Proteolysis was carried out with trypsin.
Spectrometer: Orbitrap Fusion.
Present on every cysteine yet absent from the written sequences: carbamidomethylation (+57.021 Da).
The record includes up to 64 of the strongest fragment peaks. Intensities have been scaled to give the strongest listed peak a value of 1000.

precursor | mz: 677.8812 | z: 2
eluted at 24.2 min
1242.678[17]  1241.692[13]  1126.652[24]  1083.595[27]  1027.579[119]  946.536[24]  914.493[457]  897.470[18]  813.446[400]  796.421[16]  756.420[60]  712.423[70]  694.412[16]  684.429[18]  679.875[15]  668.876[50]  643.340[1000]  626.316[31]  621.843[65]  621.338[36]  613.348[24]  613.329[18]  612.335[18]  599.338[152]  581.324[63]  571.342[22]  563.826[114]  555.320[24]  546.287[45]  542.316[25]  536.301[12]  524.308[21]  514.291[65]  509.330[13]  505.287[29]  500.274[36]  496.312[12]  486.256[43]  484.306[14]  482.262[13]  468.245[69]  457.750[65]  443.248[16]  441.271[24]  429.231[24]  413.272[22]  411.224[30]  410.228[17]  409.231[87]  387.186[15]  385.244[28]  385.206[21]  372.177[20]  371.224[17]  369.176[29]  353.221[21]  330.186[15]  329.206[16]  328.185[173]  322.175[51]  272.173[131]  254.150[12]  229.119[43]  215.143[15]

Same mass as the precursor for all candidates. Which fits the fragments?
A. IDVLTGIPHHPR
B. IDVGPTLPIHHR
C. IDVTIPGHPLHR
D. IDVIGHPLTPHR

Choice A, IDVLTGIPHHPR. The b and y ion matches total 21 for A, 10 for B, 11 for C and 13 for D.

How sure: near certain, 99%
Ions assigned: 229.119 b2, 272.173 y2, 328.185 b3, 372.177 internal-PHH, 385.244 internal-LTGI, 409.231 y3, 413.272 a4, 429.231 internal-DVLT, 441.271 b4, 457.750 y8++, 505.287 y9-H2O++, 514.291 y9++, 524.308 b5-H2O, 542.316 b5, 546.287 y4, 555.320 y10-NH3++, 563.826 y10++, 571.342 a6, 581.324 b6-H2O, 599.338 b6, 612.335 y11-H2O++, 621.338 y11++, 626.316 y5-NH3, 643.340 y5, 668.876 precursor-H2O++, 684.429 a7, 694.412 b7-H2O, 712.423 b7, 756.420 y6, 796.421 y7-NH3, 813.446 y7, 897.470 y8-NH3, 914.493 y8, 946.536 b9, 1027.579 y9, 1083.595 b10, 1126.652 y10